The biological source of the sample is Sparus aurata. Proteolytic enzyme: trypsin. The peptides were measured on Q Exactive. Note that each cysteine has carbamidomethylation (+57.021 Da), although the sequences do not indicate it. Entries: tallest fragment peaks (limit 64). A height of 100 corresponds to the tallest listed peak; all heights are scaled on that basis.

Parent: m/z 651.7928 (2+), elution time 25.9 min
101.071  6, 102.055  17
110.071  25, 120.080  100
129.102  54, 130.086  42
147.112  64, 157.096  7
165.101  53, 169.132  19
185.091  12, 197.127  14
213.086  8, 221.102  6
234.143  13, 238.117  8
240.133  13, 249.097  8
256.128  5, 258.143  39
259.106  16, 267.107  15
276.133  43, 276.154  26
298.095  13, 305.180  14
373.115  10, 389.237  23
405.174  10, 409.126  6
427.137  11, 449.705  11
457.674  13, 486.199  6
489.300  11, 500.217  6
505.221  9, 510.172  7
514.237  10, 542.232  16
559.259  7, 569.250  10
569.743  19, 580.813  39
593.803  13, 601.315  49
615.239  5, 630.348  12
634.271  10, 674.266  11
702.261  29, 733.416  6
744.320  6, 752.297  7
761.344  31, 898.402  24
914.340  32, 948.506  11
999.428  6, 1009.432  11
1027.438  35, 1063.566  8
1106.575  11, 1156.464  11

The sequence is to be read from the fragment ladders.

Neutral precursor mass: 1301.571 Da, from m/z 651.7928 at charge 2+.

Beginning at water plus a proton (19.018), read the y ions from the C-terminus:
y1 147.112: +128.094 = K
y2 276.154: +129.042 = E
y3 389.237: +113.083 = L/I
y5 601.315: +212.078 = possibly D + P
y6 761.344: +160.029 = C(+57.02)
y7 898.402: +137.058 = H
Mass difference, last y ion to MH+: 404.18 = a gap, left open

b series, N-terminal end first, starting from the mass of a proton (1.007):
b2 276.133: +275.126 = possibly F + Q, or K + M(+15.99)
b3 405.174: +129.041 = E
b4 542.232: +137.058 = H
b5 702.261: +160.029 = C(+57.02)
b7 914.340: +212.079 = possibly D + P
b9 1156.464: +242.124 = possibly E + L/I, or K + N
Between the last b ion and the whole peptide (MH+ - H2O): 128.10 = K

From these steps alone: (275.126 Da)EHC(212.079 Da)LEK. Read L as L or I.

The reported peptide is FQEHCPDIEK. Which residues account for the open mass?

275.126 Da is FQ, whose residues add up to 275.127.
212.079 Da is PD, whose residues add up to 212.080.
Whole peptide: calculated 1301.571 Da, measured 1301.571.

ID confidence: 99%
Peaks accounted for:
- 120.080: Imm-F
- 147.112: y1
- 129.102: y1-H2O
- 601.315: y5
- 276.133: b2
- 130.086: y1-NH3
- 258.143: y2-H2O
- 914.340: b7
- 761.344: y6
- 702.261: b5
- 276.154: y2
- 110.071: Imm-H
- 898.402: y7
- 389.237: y3
- 569.743: y9-NH3 2+
- 102.055: Imm-E
- 542.232: b4
- 259.106: b2-NH3
- 267.107: int(EH)
- 298.095: int(HC)
- 457.674: b7 2+
- 185.091: int(PD-CO)
- 427.137: int(EHC)
- 1156.464: b9
- 449.705: y7 2+
- 674.266: a5
- 373.115: int(CPD)
- 405.174: b3
- 569.250: y9-H2O 2+
- 514.237: a4
- 505.221: y8-H2O 2+
- 213.086: int(PD)
- 249.097: int(EH-H2O)
- 510.172: int(HCPD)
- 486.199: int(CPDI)
- 744.320: y6-NH3
- 101.071: Imm-Q
- 409.126: int(EHC-H2O)